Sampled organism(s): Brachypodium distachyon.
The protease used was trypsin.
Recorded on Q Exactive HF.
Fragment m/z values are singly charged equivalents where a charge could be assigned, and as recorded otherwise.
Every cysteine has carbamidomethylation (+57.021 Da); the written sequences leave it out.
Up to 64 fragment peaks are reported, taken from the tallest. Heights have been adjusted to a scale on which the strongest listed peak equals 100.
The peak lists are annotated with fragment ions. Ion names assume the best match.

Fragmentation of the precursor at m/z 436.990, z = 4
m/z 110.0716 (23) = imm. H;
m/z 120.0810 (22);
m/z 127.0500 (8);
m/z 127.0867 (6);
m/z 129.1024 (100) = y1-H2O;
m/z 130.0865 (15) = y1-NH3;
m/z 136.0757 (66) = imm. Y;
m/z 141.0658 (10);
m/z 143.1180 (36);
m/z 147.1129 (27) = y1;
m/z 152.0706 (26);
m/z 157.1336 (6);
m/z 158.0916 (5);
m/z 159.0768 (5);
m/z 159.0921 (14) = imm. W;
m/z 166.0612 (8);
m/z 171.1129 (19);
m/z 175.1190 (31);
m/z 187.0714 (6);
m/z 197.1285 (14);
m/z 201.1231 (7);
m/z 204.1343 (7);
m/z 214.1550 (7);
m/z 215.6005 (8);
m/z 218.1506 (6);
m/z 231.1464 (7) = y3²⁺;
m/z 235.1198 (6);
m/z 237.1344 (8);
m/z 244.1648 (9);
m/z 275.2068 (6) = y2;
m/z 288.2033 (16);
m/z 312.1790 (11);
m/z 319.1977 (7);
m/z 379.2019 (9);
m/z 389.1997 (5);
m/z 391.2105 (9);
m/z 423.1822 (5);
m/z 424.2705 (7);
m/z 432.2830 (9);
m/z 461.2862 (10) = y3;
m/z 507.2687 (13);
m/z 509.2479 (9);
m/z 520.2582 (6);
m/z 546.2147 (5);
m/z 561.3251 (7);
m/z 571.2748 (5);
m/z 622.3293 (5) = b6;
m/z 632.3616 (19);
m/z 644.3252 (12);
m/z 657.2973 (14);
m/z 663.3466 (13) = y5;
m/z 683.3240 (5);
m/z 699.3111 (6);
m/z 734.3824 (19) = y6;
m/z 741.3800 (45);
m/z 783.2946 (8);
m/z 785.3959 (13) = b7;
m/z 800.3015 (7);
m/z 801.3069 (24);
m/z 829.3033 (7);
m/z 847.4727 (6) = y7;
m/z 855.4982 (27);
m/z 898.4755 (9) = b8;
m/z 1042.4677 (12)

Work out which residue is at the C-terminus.
Lysine (K)

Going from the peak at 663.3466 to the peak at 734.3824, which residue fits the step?
Delta = 71.0358; match: alanine (A) (residue mass 71.0371).

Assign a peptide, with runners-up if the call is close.
* LKGEGHYIIASDWKK 99%